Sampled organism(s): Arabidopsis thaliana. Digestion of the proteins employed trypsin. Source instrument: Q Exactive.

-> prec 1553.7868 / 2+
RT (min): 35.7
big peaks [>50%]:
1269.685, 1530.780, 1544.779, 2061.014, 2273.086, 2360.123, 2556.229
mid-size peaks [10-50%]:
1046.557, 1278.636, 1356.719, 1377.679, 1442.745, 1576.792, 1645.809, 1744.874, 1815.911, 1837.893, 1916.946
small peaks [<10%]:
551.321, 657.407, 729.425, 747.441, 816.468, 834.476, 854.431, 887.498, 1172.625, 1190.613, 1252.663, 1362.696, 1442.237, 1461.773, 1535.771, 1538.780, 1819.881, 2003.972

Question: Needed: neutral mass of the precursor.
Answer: Neutral mass: 3105.559 Da; formula: (m/z − 1.00728) × 2.

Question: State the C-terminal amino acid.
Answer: Arginine (R).

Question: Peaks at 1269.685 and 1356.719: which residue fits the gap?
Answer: The interval measures 87.034 and matches serine (S), residue mass 87.032.

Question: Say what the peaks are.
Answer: 657.407 y5; 887.498 y7; 1172.625 y10; 1269.685 y11; 1356.719 y12; 1530.780 y14; 1645.809 y15; 1744.874 y16; 1815.911 y17; 1916.946 y18; 2061.014 y20; 2273.086 y22; 2360.123 y23; 2556.229 y25; 1278.636 y25^2; 1377.679 y27^2; 551.321 b5; 747.441 b7; 834.476 b8; 1046.557 b10; 1190.613 b12; 1362.696 b14; 1461.773 b15; 1576.792 b16; 1837.893 b19; 1252.663 y11-17; 729.425 b7-18; 816.468 b8-18; 1819.881 b19-18; 1544.779 parent-18^2

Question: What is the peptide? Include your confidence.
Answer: (-17.03)-QLKPTPVSPDGSTAVDSSSPPSTTELQIQR - 0.99

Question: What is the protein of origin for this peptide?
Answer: AT3g61870/F21F14_40 (F21F14.40, Q9M277), residues 128 to 157 (not unique: other genes encoding it, 2).